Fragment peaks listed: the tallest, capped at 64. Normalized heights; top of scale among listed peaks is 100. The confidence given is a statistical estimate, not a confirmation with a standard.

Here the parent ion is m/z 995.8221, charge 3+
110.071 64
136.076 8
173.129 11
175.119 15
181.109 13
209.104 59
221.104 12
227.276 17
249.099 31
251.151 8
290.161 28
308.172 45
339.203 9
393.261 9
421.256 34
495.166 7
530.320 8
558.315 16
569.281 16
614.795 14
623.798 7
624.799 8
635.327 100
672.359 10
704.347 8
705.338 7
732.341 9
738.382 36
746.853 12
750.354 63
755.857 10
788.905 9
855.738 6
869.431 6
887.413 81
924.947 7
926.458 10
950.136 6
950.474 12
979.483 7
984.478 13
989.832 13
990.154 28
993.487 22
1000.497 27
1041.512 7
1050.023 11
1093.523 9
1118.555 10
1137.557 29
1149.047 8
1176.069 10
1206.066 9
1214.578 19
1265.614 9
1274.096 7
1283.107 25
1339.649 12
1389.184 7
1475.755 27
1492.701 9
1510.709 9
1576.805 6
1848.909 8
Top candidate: HAVIHNQSNGSTYTPLQHIHN(+0.98)GQGAFR
Certainty: 99%
Mods: deamidation on N21
Formula: C129H193N43O40
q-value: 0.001
Neutral mass: 2984.444 Da
Ion assignments: 175.119 y1, 635.327 y6, 750.354 y7, 887.413 y8, 1000.497 y9, 1137.557 y10, 569.281 y10^2, 1265.614 y11, 1475.755 y13, 738.382 y13^2, 1576.805 y14, 788.905 y14^2, 1093.523 y20^2, 1214.578 y22^2, 1283.107 y23^2, 1339.649 y24^2, 1389.184 y25^2, 926.458 y25^3, 950.136 y26^3, 209.104 b2, 308.172 b3, 421.256 b4, 558.315 b5, 672.359 b6, 623.798 b12^2, 705.338 b13^2, 1510.709 b14, 755.857 b14^2, 1848.909 b17, 924.947 b17^2, 993.487 b18^2, 1050.023 b19^2, 1118.555 b20^2, 1176.069 b21^2, 624.799 y11-NH3^2, 1149.047 y21-NH3^2, 1206.066 y22-NH3^2, 1274.096 y23-H2O^2, 290.161 b3-H2O, 869.431 b8-H2O, 614.795 b12-H2O^2, 1492.701 b14-H2O, 746.853 b14-H2O^2, 1041.512 b19-NH3^2, 181.109 a2, 393.261 a4, 530.320 a5, 990.154 precursor-NH3^3, 251.151 IH internal, 339.203 PLQ internal, 110.071 imm. H, 136.076 imm. Y, 950.474 y26^3 13C

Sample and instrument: The sample was digested using trypsin. Ions fragmented via HCD.